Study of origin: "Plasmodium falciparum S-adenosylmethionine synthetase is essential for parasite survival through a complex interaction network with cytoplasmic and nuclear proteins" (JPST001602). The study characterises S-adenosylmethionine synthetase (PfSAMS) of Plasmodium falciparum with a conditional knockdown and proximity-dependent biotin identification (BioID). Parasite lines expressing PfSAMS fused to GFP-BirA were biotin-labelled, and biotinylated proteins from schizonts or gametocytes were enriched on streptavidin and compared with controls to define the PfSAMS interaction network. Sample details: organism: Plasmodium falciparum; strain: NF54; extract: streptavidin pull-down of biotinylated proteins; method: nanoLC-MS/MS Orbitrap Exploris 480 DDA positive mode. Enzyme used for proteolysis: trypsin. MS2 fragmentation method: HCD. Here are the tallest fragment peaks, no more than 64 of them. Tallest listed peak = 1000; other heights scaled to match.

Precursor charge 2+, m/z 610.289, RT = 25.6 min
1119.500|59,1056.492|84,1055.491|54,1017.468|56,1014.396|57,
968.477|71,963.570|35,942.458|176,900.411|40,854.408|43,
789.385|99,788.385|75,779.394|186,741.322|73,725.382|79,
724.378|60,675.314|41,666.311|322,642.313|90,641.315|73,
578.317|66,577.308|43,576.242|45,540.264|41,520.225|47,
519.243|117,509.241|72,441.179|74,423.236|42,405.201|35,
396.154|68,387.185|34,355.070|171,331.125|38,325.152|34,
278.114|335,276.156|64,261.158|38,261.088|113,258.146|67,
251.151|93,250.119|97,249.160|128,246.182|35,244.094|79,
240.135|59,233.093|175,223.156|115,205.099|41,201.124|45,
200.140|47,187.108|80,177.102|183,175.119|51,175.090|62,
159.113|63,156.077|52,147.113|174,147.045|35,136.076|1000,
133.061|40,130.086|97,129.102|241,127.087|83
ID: YNYIFNEEK
Estimated probability: 99%
Theoretical neutral mass: 1218.5557 Da | Share of listed intensity explained: 51%
Peak assignments:
147.11 y1
276.16 y2
405.20 y3
519.24 y4
666.31 y5
779.39 y6
942.46 y7
278.11 b2
441.18 b3
129.10 y1-H2O
130.09 y1-NH3
258.15 y2-H2O
387.19 y3-H2O
261.09 b2-NH3
250.12 a2
244.09 int(NE)
261.16 int(IF)
136.08 imm(Y)